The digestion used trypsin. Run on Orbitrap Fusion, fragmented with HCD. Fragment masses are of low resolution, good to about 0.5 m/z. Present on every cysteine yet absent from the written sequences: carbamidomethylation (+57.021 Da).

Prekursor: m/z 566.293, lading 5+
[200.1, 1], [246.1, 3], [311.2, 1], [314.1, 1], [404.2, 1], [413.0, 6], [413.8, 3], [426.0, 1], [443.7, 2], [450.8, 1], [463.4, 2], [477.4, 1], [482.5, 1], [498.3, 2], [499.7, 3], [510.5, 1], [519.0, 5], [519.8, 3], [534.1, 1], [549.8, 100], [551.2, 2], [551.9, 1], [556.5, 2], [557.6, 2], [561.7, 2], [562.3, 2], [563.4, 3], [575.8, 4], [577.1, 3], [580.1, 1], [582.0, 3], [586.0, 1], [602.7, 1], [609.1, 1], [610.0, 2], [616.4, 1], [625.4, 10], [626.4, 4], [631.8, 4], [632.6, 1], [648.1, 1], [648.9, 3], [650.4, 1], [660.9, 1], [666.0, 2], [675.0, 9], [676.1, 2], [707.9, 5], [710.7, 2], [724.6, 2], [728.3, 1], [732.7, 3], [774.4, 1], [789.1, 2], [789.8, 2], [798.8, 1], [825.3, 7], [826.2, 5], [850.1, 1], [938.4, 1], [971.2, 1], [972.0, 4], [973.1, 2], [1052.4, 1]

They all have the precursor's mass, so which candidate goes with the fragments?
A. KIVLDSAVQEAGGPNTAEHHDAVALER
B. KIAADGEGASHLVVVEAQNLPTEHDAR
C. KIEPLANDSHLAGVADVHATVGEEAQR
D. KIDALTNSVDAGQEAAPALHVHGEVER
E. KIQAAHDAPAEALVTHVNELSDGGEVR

Select B (KIAADGEGASHLVVVEAQNLPTEHDAR).

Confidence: 99%
Fragment ions: y2 = 246.1, y7++ = 413.0, b17+++ = 549.8, b12++ = 575.8, b13++ = 625.4, b14-H2O++ = 666.0, b14++ = 675.0, y7 = 825.3